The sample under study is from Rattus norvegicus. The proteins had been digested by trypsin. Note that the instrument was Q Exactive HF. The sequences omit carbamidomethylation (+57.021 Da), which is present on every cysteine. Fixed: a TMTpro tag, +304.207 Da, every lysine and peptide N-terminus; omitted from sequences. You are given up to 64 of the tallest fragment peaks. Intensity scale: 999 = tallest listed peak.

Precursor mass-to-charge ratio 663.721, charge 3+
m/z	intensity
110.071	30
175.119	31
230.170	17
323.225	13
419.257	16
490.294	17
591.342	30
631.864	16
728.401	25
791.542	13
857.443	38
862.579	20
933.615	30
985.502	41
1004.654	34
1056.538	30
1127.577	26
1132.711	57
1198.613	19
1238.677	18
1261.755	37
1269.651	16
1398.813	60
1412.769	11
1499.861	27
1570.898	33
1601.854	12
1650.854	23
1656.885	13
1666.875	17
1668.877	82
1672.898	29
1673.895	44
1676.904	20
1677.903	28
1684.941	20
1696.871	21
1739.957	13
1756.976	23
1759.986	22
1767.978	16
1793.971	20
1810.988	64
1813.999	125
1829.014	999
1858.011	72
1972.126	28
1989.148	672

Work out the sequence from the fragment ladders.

Neutral precursor mass: 1988.141 Da, from m/z 663.721 at charge 3+.

y ions in order from the C-terminus, measured from water plus a proton (19.018):
y1 175.119: +156.101 = R
y 791.542: +616.423 = a stretch of undetermined residues
y 862.579: +71.037 = A
y 933.615: +71.036 = A
y 1004.654: +71.039 = A
y 1132.711: +128.057 = Q
y 1261.755: +129.044 = E
y 1398.813: +137.058 = H
y 1499.861: +101.048 = T
y 1570.898: +71.037 = A
Last y ion to MH+: 418.25 = N with the terminal +304.21

We read the b series from the N-terminus, starting from a proton (1.007):
b1 419.257: +418.250 = N with the terminal +304.21
b2 490.294: +71.037 = A
b3 591.342: +101.048 = T
b4 728.401: +137.059 = H
b5 857.443: +129.042 = E
b6 985.502: +128.059 = Q
b7 1056.538: +71.036 = A
b8 1127.577: +71.039 = A
b9 1198.613: +71.036 = A
b10 1269.651: +71.038 = A
Last b -> MH+ - H2O (whole peptide): 701.49 = a stretch of undetermined residues

Joining the ladders at b 1269.651 and y 175.119: 545.39 = a gap, perhaps K(+304.21) + L/I

What the steps support is NATHEQAAAA[545.39 Da]R; they leave the rest open.

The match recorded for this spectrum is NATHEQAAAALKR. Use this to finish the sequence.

Gap 545.39 -> LK[TMTpro] (545.386)
Whole peptide: calculated 1988.141 Da, measured 1988.141.

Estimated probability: 99%
Ion assignments:
  110.071 imm. H
  175.119 y1
  419.257 b1
  490.294 b2
  591.342 b3
  728.401 b4
  791.542 y4
  857.443 b5
  862.579 y5
  933.615 y6
  985.502 b6
  1004.654 y7
  1056.538 b7
  1127.577 b8
  1132.711 y8
  1198.613 b9
  1261.755 y9
  1269.651 b10
  1398.813 y10
  1499.861 y11
  1570.898 y12
  1989.148 parent